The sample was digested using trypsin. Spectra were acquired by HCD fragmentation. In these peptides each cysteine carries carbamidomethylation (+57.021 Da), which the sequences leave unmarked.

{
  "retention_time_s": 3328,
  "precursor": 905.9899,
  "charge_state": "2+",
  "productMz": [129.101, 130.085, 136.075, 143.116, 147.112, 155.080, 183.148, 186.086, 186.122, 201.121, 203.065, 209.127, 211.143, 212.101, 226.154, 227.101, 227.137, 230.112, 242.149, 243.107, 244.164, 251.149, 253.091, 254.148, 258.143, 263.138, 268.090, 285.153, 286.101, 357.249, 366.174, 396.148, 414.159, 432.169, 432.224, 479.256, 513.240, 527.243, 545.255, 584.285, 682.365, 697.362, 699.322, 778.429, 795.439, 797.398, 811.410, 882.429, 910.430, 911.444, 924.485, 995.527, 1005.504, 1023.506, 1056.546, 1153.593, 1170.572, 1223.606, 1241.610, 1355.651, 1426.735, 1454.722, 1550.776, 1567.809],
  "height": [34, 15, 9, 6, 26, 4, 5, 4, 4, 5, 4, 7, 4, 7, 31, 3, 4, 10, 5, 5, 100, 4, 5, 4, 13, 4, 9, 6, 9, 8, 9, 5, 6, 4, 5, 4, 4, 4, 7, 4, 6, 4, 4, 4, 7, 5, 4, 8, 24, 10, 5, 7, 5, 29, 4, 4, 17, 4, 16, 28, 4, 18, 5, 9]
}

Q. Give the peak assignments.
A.
147.11	y_1 +K
244.16	y_2 +P
357.25	y_3 +I
203.07	b_2 +DS
432.17	b_4 +TQ
545.26	b_5 +L
910.43	b_8 +LDH
1023.51	b_9 +L
1170.57	b_10 +F
1241.61	b_11 +A
1355.65	b_12 +N
1454.72	b_13 +V
1567.81	b_14 +I
129.10	y_1-H2O
130.09	y_1-NH3
226.15	y_2-H2O
227.14	y_2-NH3
286.10	b_3-H2O
414.16	b_4-H2O
527.24	b_5-H2O
1005.50	b_9-H2O
1223.61	b_11-H2O
1550.78	b_14-NH3
882.43	a_8
1426.74	a_13
183.15	IP-CO internal
186.09	AN internal
211.14	IP internal
212.10	TQ-H2O internal
230.11	TQ internal
242.15	QL internal
251.15	HL internal
253.09	DH internal
285.15	ANV internal
366.17	LDH internal
432.22	FANV internal
479.26	LLDH internal
513.24	DHLF internal

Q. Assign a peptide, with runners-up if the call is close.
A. DSTQLLDHLFANVIPK
Conf.: firm

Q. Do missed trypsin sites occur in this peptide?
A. No, none.

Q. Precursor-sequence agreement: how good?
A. The mass error is +1.5 ppm, as the calculated m/z is 905.9885.